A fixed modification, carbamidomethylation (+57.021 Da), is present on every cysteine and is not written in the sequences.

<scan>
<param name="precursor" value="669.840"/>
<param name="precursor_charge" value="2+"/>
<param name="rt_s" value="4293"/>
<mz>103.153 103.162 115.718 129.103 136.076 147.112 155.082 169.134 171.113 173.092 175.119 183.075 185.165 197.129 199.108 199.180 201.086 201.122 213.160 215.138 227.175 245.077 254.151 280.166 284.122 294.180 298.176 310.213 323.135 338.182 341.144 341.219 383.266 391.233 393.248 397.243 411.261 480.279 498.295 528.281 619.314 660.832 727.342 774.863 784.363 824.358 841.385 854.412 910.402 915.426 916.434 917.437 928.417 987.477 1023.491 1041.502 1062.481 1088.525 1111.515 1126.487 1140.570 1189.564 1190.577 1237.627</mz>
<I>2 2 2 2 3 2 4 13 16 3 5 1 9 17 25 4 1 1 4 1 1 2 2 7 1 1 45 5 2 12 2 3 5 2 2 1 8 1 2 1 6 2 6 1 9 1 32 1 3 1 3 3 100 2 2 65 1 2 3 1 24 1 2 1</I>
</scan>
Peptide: ISPLSM[+15.9949]EPHSPK
Confidence in the match: tentative, 60%
Could also be: another sequence or form - tentative, 40%
Peak assignments: {"y(1)-H2O": 129.103, "y(1)": 147.112, "b(2)": 201.122, "b(3)-H2O": 280.166, "b(3)": 298.176, "a(4)": 383.266, "b(4)-H2O": 393.248, "b(4)": 411.261, "b(5)-H2O": 480.279, "b(5)": 498.295, "p-H2O++": 660.832, "y(7)-NH3": 824.358, "y(7)": 841.385, "y(8)-H2O": 910.402, "y(8)": 928.417, "y(9)-H2O": 1023.491, "y(9)": 1041.502}

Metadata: The proteins had been digested by trypsin. Precursors were fragmented using HCD.